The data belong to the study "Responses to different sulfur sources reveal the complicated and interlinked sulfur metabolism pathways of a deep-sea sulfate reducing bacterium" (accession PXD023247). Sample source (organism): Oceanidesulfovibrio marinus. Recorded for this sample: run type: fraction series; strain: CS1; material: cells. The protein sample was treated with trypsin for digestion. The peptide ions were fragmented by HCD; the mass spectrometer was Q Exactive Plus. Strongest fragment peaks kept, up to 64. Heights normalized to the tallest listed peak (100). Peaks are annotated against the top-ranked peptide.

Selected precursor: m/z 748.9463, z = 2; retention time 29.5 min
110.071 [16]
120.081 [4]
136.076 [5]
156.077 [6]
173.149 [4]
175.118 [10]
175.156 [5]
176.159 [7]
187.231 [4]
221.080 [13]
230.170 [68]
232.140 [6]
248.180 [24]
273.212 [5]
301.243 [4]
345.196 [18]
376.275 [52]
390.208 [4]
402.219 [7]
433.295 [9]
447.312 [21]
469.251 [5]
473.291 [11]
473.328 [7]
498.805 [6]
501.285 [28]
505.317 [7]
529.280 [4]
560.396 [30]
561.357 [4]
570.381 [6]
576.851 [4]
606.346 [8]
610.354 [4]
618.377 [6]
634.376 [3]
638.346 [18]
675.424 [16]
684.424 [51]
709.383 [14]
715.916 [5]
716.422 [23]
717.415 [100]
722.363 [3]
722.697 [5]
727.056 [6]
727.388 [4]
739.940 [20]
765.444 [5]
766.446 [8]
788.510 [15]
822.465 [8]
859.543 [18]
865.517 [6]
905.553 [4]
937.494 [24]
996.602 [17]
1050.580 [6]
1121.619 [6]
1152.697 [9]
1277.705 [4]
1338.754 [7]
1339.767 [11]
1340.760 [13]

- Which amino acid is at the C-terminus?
  Lysine [K].

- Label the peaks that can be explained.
  y1 +K[TMT6plex]: 376.275
y2 +A: 447.312
y3 +I: 560.396
y4 +D: 675.424
y5 +L: 788.510
y6 +A: 859.543
y7 +H: 996.602
y7++: 498.805
y9 +GV: 1152.697
y9++: 576.851
b1 +[TMT6plex]-N[Deamidated]: 345.196
b2 +G: 402.219
b3 +V: 501.285
b4 +H: 638.346
b5 +A: 709.383
b6 +L: 822.465
b7 +D: 937.494
b7++: 469.251
b8 +I: 1050.580
b9 +A: 1121.619
a3: 473.291
a4: 610.354
parent-H2O++: 739.940
imm. H: 110.071
cleaved tag: 230.170

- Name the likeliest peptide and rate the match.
  * [TMT6plex]-N[Deamidated]GVHALDIAK[TMT6plex] | secure

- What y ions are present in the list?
  y1, y2, y3, y4, y5, y6, y7 and y9.

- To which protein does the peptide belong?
  glycine dehydrogenase (aminomethyl-transferring) (E8L03_06065, A0ABX6NFY4), residues 388 to 397; number of other genes with the same peptide: 1.

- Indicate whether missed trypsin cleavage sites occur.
  None present.